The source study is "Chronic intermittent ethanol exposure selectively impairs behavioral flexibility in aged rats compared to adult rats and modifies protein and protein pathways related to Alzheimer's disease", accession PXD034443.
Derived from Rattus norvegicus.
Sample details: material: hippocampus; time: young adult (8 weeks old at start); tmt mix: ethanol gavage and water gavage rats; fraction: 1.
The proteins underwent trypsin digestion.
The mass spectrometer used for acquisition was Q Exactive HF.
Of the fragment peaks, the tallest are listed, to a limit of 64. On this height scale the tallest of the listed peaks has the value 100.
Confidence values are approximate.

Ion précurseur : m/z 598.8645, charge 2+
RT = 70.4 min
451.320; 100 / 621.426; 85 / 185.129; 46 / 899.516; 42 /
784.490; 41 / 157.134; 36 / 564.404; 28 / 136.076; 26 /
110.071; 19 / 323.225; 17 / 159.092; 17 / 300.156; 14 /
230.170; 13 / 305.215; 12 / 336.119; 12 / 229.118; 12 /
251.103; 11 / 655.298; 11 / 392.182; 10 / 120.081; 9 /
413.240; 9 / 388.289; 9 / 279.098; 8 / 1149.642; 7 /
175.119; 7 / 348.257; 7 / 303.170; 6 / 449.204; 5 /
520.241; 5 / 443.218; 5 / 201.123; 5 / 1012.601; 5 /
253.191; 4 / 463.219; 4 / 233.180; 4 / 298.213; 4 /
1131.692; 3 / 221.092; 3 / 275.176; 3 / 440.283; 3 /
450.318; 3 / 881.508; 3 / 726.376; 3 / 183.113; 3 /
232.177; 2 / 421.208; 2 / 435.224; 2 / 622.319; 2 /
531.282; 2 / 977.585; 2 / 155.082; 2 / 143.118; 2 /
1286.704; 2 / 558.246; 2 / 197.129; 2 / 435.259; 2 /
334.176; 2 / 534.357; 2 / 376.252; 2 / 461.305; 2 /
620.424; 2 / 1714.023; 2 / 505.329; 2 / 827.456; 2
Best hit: LALDYGIK[TMTpro] - 0.50 / LAIDYGIK[TMTpro] - 0.50
Leucine and isoleucine cannot be told apart here.
Marked peaks under the best match: 136.076 immonium Y, 157.134 a2, 185.129 b2, 201.123 internal-LD-28, 221.092 internal-YG, 229.118 internal-LD, 251.103 internal-DY-28, 279.098 internal-DY, 298.213 b3, 300.156 internal-ALD, 305.215 intact tag, 334.176 internal-YGI, 336.119 internal-DYG, 392.182 internal-LDY, 413.240 b4, 449.204 internal-LDYG, 451.320 y1, 463.219 internal-ALDY, 564.404 y2, 621.426 y3, 784.490 y4, 881.508 y5-18, 899.516 y5, 1012.601 y6